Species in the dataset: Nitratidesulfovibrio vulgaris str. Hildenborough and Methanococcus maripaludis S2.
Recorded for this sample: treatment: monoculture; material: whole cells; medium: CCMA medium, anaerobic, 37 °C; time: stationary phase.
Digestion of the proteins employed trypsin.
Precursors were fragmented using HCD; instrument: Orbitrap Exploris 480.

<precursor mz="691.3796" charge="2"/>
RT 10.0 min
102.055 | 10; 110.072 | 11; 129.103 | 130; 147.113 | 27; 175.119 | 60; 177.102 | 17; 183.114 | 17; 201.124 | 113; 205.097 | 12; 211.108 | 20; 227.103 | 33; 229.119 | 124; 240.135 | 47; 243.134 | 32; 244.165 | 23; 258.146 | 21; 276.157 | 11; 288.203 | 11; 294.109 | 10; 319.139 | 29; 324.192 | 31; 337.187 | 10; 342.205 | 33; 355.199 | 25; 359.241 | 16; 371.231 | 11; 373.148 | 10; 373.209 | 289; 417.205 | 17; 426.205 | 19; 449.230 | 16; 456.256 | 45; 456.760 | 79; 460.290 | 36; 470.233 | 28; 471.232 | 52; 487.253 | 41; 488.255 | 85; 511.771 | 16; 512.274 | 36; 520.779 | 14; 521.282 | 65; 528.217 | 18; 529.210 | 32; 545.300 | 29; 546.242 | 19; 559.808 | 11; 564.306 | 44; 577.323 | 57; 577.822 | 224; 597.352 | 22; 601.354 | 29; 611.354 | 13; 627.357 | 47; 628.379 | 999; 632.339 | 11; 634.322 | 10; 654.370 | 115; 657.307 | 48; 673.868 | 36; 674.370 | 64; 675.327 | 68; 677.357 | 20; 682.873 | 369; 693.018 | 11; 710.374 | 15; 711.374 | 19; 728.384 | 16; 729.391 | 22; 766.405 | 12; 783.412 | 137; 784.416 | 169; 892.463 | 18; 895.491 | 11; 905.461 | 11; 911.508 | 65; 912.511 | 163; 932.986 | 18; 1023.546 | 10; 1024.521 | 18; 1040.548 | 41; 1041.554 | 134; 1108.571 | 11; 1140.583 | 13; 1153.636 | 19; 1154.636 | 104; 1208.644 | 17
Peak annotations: 175.12 is y1; 288.20 is y2; 359.24 is y3; 460.29 is y4; 597.35 is y5; 654.37 is y6; 783.41 is y7; 911.51 is y8; 456.26 is y8++; 1040.55 is y9; 520.78 is y9++; 1153.64 is y10; 577.32 is y10++; 229.12 is b2; 342.21 is b3; 728.38 is b6; 511.77 is y9-H2O++; 211.11 is b2-H2O; 324.19 is b3-H2O; 710.37 is b6-H2O; 102.06 is a1; 201.12 is a2; 371.23 is internal-LEK; 110.07 is imm. H
Candidate: EVLEKEGHTALR (prob. 99%)
Modifications: none; Calculated mass: 1380.7361 Da; Bonds covered: 10 of 11; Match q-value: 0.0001; Species: Methanococcus maripaludis; Neutral mass: 1380.745 Da